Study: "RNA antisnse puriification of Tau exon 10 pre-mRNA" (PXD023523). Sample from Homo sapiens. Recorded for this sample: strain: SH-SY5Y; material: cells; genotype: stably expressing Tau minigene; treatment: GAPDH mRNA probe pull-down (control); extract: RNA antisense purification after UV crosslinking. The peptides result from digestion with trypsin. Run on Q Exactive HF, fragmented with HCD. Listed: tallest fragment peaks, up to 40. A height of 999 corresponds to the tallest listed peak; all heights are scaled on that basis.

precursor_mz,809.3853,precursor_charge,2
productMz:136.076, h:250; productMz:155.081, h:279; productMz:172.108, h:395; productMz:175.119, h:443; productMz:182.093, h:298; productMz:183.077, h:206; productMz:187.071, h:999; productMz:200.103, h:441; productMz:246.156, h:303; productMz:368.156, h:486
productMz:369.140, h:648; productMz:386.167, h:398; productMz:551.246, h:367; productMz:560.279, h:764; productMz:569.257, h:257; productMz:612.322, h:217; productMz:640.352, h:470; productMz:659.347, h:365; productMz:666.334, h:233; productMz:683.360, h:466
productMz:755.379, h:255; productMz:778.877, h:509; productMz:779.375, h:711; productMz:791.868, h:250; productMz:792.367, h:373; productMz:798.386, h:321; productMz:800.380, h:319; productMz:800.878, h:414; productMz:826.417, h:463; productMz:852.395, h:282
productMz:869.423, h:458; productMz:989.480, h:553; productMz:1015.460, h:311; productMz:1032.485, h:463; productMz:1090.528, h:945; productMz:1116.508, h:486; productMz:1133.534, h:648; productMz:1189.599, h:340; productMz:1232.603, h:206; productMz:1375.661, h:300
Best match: QAGEVTYADAHK[Carbamyl]ER - probable, 90%
Modifications: carbamylation on K12
Chemical formula: C67H104N22O25
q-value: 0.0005
From protein: Serine/arginine-rich splicing factor 6 (SRSF6, Q13247)
Position in protein: 132-145
Species: Homo sapiens
Order not fixed by the main ion series: Q1-A2, G3-E4, H11-E13
Annotated peaks:
productMz:136.076, h:250, ion:immonium Y; productMz:155.081, h:279, ion:none; productMz:172.108, h:395, ion:a2; productMz:175.119, h:443, ion:y1; productMz:182.093, h:298, ion:b2-H2O; productMz:183.077, h:206, ion:b2-NH3; productMz:187.071, h:999, ion:internal GE; productMz:200.103, h:441, ion:b2; productMz:246.156, h:303, ion:none; productMz:368.156, h:486, ion:b4-H2O
productMz:369.140, h:648, ion:b4-NH3; productMz:386.167, h:398, ion:b4; productMz:551.246, h:367, ion:none; productMz:560.279, h:764, ion:none; productMz:569.257, h:257, ion:b6-NH3; productMz:612.322, h:217, ion:y4; productMz:640.352, h:470, ion:none; productMz:659.347, h:365, ion:none; productMz:666.334, h:233, ion:y5-NH3; productMz:683.360, h:466, ion:y5
productMz:755.379, h:255, ion:none; productMz:778.877, h:509, ion:none; productMz:779.375, h:711, ion:none; productMz:791.868, h:250, ion:none; productMz:792.367, h:373, ion:none; productMz:798.386, h:321, ion:y6; productMz:800.380, h:319, ion:precursor-H2O²⁺; productMz:800.878, h:414, ion:precursor-NH3²⁺; productMz:826.417, h:463, ion:none; productMz:852.395, h:282, ion:y7-NH3
productMz:869.423, h:458, ion:y7; productMz:989.480, h:553, ion:none; productMz:1015.460, h:311, ion:y8-NH3; productMz:1032.485, h:463, ion:y8; productMz:1090.528, h:945, ion:none; productMz:1116.508, h:486, ion:y9-NH3; productMz:1133.534, h:648, ion:y9; productMz:1189.599, h:340, ion:none; productMz:1232.603, h:206, ion:y10; productMz:1375.661, h:300, ion:none